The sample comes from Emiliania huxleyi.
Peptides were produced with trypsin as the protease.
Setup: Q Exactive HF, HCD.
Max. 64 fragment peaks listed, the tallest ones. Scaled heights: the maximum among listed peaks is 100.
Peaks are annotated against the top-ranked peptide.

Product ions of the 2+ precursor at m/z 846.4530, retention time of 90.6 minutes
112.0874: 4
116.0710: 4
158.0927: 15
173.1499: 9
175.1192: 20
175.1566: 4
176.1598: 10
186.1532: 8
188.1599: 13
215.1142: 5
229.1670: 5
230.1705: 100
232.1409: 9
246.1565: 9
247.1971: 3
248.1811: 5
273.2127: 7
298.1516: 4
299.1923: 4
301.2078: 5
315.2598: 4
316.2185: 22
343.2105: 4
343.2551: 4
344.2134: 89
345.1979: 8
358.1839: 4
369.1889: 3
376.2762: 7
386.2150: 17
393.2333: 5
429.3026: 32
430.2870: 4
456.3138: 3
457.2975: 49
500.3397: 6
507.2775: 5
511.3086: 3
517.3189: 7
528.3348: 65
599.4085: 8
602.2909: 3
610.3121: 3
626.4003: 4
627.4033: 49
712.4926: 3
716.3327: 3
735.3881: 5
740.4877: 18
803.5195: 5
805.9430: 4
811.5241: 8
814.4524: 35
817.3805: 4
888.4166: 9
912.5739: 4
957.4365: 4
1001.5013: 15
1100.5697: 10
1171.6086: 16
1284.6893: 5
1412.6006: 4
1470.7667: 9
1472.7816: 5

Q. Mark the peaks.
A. 175.1192 y1, 232.1409 y2, 344.2134 b1, 457.2975 b2, 528.3348 b3, 627.4033 b4, 740.4877 b5, 811.5241 b6, 912.5739 b7, 158.0927 y1-NH3, 215.1142 y2-NH3, 386.2150 y4-CH4SO, 602.2909 y6-CH4SO, 716.3327 y7-CH4SO, 817.3805 y8-CH4SO, 888.4166 y9-CH4SO, 1001.5013 y10-CH4SO, 1100.5697 y11-CH4SO, 1171.6086 y12-CH4SO, 1284.6893 y13-CH4SO, 511.3086 b3-NH3, 316.2185 a1, 429.3026 a2, 500.3397 a3, 599.4085 a4, 712.4926 a5, 814.4524 prec-CH4SO²⁺, 112.0874 imm. R-NH3, 230.1705 cleaved tag

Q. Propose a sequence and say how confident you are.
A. (+229.16)-NIAVIATNSEAM(+15.99)GR, 0.99

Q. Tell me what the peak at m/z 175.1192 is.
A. m/z 175.1192 is y1: the last residue (R), charge 1+.

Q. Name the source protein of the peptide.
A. Uncharacterized protein (EHUX00137_LOCUS41122, A0A7S3X021), residues 145 to 158.